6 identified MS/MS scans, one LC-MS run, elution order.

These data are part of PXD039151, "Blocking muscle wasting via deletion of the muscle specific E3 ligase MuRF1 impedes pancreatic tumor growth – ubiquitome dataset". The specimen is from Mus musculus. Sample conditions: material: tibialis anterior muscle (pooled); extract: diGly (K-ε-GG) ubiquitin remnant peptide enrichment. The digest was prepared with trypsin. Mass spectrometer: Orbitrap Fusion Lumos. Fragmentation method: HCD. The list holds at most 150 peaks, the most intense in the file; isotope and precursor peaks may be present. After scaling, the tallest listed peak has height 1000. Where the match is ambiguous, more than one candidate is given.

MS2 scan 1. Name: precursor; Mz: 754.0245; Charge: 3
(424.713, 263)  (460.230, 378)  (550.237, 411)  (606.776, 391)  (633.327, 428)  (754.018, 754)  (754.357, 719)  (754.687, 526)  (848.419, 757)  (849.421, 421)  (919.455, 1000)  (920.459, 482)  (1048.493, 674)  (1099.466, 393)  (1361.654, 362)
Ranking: {"(-17.03)-QKYEETHAELEASQK(+114.04)ESR": "very likely, 90%"}
Chemical formula: C94H146N28O37 | Calculated monoisotopic mass: 2259.0404 Da | Explained intensity: 100% | Stretches of unproven order: Q1-H7, A8-E9, S13-Q14, K15-R18
What each peak is:
y7+	919.455
y6+	848.419
p+++	754.018
p+++ isotope	754.357
y8+	1048.493
p+++ 2nd isotope	754.687
y7+ isotope	920.459
y4+	633.327
y6+ isotope	849.421
b9++	550.237
b9+	1099.466
b10++	606.776
y7++	460.230
y11+	1361.654
y6++	424.713

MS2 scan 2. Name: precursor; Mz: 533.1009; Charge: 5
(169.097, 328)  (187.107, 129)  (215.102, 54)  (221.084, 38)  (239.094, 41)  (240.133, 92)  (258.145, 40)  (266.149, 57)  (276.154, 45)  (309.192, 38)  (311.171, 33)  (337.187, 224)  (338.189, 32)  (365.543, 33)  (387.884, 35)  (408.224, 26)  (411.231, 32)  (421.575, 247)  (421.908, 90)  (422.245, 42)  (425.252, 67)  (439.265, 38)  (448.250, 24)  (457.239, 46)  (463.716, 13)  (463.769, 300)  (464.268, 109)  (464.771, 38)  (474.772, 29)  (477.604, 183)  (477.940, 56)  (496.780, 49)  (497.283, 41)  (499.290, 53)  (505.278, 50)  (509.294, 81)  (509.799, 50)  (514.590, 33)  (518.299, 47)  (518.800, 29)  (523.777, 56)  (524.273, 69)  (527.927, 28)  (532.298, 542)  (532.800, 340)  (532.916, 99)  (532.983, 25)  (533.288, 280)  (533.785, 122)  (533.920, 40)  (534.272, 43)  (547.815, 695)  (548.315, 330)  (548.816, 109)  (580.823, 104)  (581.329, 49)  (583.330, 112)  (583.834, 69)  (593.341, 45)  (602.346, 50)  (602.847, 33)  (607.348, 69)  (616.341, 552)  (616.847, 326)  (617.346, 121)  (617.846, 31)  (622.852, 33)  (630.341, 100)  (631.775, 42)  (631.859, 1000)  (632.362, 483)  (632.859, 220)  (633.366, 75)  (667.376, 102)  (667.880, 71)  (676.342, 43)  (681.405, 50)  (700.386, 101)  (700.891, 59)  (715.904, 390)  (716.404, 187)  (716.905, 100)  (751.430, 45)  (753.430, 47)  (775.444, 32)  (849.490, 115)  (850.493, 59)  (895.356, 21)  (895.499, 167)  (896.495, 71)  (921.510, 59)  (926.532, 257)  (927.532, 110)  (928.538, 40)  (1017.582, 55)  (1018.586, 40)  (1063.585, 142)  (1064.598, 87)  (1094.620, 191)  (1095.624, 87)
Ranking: {"DVK(+114.04)KPAAAPAPAPAPAPAPAKPKEEK": "very likely, 95%", "DVKK(+114.04)PAAAPAPAPAPAPAPAKPKEEK": "long shot, 5%"}
Chemical formula: C120H197N33O35 | Calculated monoisotopic mass: 2660.4650 Da | Explained intensity: 78% | Stretches of unproven order: K4-A6, P19-K21, P22-E24, E25-K26
What each peak is for the first candidate:
y12++	631.859
y10++	547.815
b12++	616.341
y12++ isotope	632.362
y14++	715.904
y10++ isotope	548.315
int. PA	169.097
b12++ isotope	616.847
y8++	463.769
y8+	926.532
y12+++	421.575
int. APAP	337.187
y12++ 2nd isotope	632.859
y10+	1094.620
y14++ isotope	716.404
y14+++	477.604
b8+	895.499
b10+	1063.585
a2+	187.107
b12++ 2nd isotope	617.346
y25+++	849.490
y11++	583.330
y8+ isotope	927.532
y8++ isotope	464.268
y10++ 2nd isotope	548.816
b11++	580.823
y13++	667.376
b14++	700.386
y5+	630.341
y14++ 2nd isotope	716.905
int. PAA	240.133
y12+++ isotope	421.908
y10+ isotope	1095.624
b10+ isotope	1064.598
y12++ 3rd isotope	633.366
b8+ isotope	896.495
y13++ isotope	667.880
b12-H2O++	607.348
y11++ isotope	583.834
b14++ isotope	700.891
int. PAP	266.149
y14+++ isotope	477.940
b10-NH3++	523.777
b2+	215.102
y9++	499.290
int. PAPAPA	505.278
b11++ isotope	581.329
b9++	496.780
b6+	753.430
b3+	457.239
y2+	276.154
y15++	751.430
y12+++ 2nd isotope	422.245
b9++ isotope	497.283
y8+ 2nd isotope	928.538
y2-H2O+	258.145
y8++ 2nd isotope	464.771
y10+++	365.543
y12-H2O++	622.852
int. PAAA	311.171
b12+++	411.231
int. APAP isotope	338.189
b12++ 3rd isotope	617.846
int. PAAAP	408.224
b8++	448.250

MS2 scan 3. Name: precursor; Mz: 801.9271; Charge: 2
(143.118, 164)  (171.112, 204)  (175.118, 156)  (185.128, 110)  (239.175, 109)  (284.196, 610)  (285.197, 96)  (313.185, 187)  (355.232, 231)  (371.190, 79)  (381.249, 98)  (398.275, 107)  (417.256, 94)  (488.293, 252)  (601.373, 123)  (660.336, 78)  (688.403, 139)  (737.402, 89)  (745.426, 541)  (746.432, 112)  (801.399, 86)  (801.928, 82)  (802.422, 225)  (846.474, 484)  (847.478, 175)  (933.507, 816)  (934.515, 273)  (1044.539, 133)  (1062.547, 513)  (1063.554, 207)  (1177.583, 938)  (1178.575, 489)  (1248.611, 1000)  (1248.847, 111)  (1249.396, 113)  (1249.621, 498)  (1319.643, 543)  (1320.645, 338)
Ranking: {"GILAADESTGSIAK(+114.04)R": "near certain, 99%"}
Chemical formula: C66H115N21O25 | Calculated monoisotopic mass: 1601.8373 Da | Explained intensity: 84% | Stretches of unproven order: G1-I2
What each peak is:
y11+	1248.611
y10+	1177.583
y8+	933.507
b3+	284.196
y12+	1319.643
y6+	745.426
y9+	1062.547
y11+ isotope	1249.621
y7+	846.474
y12+ isotope	1320.645
y8+ isotope	934.515
y3+	488.293
b4+	355.232
y9+ isotope	1063.554
b2+	171.112
y7+ isotope	847.478
a2+	143.118
y1+	175.118
y5+	688.403
y9-H2O+	1044.539
y4+	601.373
y6+ isotope	746.432
int. LA	185.128
b3+ isotope	285.197
y2+	417.256
int. LAAD	371.190
y12++	660.336

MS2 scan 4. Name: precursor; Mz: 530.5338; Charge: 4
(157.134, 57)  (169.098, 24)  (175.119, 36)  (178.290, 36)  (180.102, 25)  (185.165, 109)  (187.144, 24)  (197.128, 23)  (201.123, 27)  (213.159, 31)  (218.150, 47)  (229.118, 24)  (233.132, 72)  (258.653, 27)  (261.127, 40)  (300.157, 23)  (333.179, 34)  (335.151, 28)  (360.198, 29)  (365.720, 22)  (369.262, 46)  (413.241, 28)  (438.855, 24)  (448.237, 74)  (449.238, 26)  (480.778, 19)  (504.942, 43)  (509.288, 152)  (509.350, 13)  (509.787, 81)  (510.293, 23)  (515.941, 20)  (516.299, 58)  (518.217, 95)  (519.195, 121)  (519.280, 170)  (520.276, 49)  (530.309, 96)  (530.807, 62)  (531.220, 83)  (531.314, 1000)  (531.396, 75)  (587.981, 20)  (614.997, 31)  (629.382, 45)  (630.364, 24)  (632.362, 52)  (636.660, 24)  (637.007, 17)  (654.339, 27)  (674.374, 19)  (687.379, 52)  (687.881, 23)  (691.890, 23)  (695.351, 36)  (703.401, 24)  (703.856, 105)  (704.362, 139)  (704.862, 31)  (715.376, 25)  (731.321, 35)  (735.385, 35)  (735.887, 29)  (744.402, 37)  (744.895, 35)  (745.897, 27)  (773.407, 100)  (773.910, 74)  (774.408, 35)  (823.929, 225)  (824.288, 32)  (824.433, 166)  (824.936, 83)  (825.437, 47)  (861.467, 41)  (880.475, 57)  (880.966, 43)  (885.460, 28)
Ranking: {"VIM(+15.99)ITGDNK(+114.04)GTAIAIC(+57.02)RR": "near certain, 99%"}
Chemical formula: C87H155N29O28S2 | Calculated monoisotopic mass: 2118.1038 Da | Explained intensity: 29% | Stretches of unproven order: V1-I2, T11-R17
What each peak is:
y14++	823.929
y14++ isotope	824.433
y9++	509.288
a2+	185.165
y13++	773.407
y14++ 2nd isotope	824.936
y9++ isotope	509.787
y13++ isotope	773.910
y15++	880.475
y11++	687.379
y14++ 3rd isotope	825.437
y1+	175.119
y13++ 2nd isotope	774.408
y12++	744.895
b2+	213.159
b3+	360.198
y10++	630.364
y11++ isotope	687.881
y9++ 2nd isotope	510.293
y13+++	515.941
y8++	480.778

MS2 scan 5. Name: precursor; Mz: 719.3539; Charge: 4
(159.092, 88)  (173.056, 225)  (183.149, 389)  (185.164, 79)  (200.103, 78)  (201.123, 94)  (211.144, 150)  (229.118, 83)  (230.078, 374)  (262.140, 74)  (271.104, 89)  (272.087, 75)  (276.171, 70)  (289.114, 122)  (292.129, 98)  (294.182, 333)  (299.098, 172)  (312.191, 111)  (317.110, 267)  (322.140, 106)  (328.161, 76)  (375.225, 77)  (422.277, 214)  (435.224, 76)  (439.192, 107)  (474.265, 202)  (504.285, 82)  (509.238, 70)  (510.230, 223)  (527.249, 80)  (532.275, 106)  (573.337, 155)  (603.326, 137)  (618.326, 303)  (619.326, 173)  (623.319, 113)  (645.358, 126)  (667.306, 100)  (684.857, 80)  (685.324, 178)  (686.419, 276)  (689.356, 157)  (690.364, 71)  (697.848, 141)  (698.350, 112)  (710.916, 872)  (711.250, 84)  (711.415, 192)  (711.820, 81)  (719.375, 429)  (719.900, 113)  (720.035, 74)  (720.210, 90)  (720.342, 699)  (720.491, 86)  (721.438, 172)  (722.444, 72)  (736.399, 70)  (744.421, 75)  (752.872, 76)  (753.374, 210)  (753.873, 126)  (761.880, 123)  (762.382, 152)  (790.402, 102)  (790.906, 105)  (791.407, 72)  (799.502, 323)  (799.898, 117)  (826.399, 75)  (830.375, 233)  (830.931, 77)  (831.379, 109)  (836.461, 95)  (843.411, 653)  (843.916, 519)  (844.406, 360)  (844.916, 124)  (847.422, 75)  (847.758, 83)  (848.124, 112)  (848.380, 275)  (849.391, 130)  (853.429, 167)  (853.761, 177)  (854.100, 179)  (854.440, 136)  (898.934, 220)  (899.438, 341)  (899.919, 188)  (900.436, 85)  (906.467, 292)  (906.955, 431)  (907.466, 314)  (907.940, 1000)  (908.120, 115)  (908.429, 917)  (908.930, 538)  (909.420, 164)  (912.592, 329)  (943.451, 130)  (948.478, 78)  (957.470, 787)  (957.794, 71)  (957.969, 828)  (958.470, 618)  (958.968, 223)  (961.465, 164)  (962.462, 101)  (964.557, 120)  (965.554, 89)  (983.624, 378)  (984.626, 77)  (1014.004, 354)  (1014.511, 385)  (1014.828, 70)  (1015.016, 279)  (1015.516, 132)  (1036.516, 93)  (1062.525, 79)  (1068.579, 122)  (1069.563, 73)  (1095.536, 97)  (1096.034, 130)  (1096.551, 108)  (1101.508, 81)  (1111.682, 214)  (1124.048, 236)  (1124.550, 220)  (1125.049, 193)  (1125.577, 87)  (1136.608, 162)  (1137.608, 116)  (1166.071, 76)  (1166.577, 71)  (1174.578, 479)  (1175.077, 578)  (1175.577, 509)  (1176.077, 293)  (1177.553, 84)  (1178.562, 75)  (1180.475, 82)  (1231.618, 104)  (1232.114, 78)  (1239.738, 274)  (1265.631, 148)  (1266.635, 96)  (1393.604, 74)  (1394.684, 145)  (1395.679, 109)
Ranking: {"DGGSPITGYLVEYQEEGDKDWIKFK": "near certain, 99%"}
Chemical formula: C131H192N30O43 | Calculated monoisotopic mass: 2873.3760 Da | Explained intensity: 58% | Stretches of unproven order: D1-G2, P5-I6, G17-D18, W21-I22, F24-K25
What each peak is:
y14++	907.940
y15++ isotope	957.969
y15++	957.470
y13++	843.411
y15++ 2nd isotope	958.470
y19++ isotope	1175.077
y13++ isotope	843.916
y19++ 2nd isotope	1175.577
y19++	1174.578
int. PI-CO	183.149
y16++ isotope	1014.511
b3+	230.078
y16++	1014.004
y14-NH3++	899.438
y2+	294.182
y19++ 3rd isotope	1176.077
y16++ 2nd isotope	1015.016
b9+	848.380
b4+	317.110
y18++	1124.048
b9-H2O+	830.375
b2+	173.056
y15++ 3rd isotope	958.968
y18++ isotope	1124.550
y14-H2O++	898.934
y3+	422.277
y12-NH3++	753.374
y7-NH3++	474.265
y18++ 2nd isotope	1125.049
y21+++ 2nd isotope	854.100
b8+	685.324
y21+++ isotope	853.761
b4-H2O+	299.098
y5+	721.438
y21+++	853.429
b10+	961.465
y9+	1136.608
y12++ isotope	762.382
int. PI	211.144
y10+	1265.631
y11+	1394.684
y11++	697.848
y21+++ 3rd isotope	854.440
y16++ 3rd isotope	1015.516
y17++ isotope	1096.034
b10-H2O+	943.451
b9+ isotope	849.391
y12-NH3++ isotope	753.873
int. PITGYL	645.358
y12++	761.880
a4+	289.114
y7+	964.557
y9+ isotope	1137.608
y11++ isotope	698.350
int. PIT	312.191
y11+ isotope	1395.679
b9-H2O+ isotope	831.379
int. PITGY	532.275
int. TGY	322.140
b10+ isotope	962.462
b8-H2O+	667.306
int. YQ	292.129
y17++	1095.536
y10+ isotope	1266.635
y6+	836.461
int. VE-CO	201.123
y7+ isotope	965.554
W immonium	159.092
int. VE	229.118
b6+	527.249
y15-H2O++	948.478
y19-NH3++	1166.071
y12-H2O++	752.872
int. ITGY	435.224
y5+ isotope	722.444
y19-NH3++ isotope	1166.577
b6-H2O+	509.238
y2-H2O+	276.171

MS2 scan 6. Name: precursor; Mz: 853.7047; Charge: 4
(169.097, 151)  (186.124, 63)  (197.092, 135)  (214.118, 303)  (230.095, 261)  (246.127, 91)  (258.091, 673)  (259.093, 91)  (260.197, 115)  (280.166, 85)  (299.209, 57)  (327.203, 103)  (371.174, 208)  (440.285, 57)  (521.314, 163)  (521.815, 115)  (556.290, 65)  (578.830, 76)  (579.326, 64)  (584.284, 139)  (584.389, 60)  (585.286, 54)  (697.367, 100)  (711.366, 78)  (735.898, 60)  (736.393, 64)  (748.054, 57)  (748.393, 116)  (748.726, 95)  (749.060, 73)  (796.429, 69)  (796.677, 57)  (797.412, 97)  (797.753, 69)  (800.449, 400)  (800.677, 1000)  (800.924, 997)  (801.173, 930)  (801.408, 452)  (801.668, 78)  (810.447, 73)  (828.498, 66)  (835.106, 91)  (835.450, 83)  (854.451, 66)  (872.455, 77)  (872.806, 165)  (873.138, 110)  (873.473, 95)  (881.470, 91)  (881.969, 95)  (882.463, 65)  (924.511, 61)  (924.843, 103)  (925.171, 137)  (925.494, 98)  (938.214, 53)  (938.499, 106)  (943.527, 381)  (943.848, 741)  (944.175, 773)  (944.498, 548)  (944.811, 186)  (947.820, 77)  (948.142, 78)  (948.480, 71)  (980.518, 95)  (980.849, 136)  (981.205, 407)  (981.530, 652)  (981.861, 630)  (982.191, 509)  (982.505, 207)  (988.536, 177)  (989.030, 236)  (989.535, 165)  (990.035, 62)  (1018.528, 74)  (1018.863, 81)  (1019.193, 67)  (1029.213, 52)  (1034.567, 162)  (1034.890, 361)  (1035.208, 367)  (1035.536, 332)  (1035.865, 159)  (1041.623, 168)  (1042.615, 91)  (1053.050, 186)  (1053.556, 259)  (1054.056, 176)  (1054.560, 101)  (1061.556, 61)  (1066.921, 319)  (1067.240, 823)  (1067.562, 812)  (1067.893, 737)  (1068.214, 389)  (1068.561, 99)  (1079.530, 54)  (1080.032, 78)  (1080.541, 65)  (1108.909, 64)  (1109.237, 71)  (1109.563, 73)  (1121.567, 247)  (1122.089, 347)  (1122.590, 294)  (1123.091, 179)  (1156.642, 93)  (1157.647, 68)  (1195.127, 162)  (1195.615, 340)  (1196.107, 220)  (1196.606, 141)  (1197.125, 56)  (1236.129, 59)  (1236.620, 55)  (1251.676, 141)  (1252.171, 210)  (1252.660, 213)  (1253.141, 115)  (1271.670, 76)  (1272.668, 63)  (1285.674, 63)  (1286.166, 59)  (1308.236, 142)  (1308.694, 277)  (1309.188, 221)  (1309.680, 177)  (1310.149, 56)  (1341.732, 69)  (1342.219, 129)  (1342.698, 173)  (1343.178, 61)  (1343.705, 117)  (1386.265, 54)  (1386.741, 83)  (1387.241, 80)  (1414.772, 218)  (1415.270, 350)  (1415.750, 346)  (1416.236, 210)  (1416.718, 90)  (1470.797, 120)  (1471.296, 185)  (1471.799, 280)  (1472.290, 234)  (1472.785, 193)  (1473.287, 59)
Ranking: {"VNPC(+57.02)IGGVILFHETLYQKADDGRPFPQVIK": "near certain, 99%"}
Chemical formula: C156H243N41O43S | Calculated monoisotopic mass: 3410.7809 Da | Explained intensity: 26% | Stretches of unproven order: V1-N2, G7-V8, T14-L15, Y16-Q17, G22-R23, P24-Q27, I29-K30
What each peak is:
y26+++	981.205
y25+++	943.527
y25++ isotope	1415.270
b2+	214.118
y18++ isotope	1053.556
y19++	1121.567
y17++ isotope	989.030
y25++	1414.772
y21++ isotope	1252.171
int. PC(+57.02)I	371.174
y18++	1053.050
y17++	988.536
y18++ 2nd isotope	1054.056
y12+	1342.698
y9+	1041.623
y17++ 2nd isotope	989.535
y9++	521.314
y20++	1195.127
y27+++	1034.567
y21++	1251.676
b5+	584.284
y24+++ 2nd isotope	925.171
b2-NH3+	197.092
y13+	1470.797
y12+ isotope	1343.705
y19+++ isotope	748.393
y2+	260.197
y9++ isotope	521.815
int. IGGV	327.203
y24+++ isotope	924.843
y18++ 3rd isotope	1054.560
b8+	797.412
y15++ isotope	881.969
y19+++ 2nd isotope	748.726
y10+	1156.642
y15++	881.470
b27+++ isotope	1018.863
y22+++	872.455
y11+	1271.670
y10++	578.830
b27+++	1018.528
y19+++ 3rd isotope	749.060
y10+ isotope	1157.647
b27+++ 2nd isotope	1019.193
y7+	828.498
y15++ 2nd isotope	882.463
a5+	556.290
y13++ isotope	736.393
a2+	186.124
y11+ isotope	1272.668
y17++ 3rd isotope	990.035
y24+++	924.511
y13++	735.898
y19+++	748.054
b5+ isotope	585.286
y24++	1386.265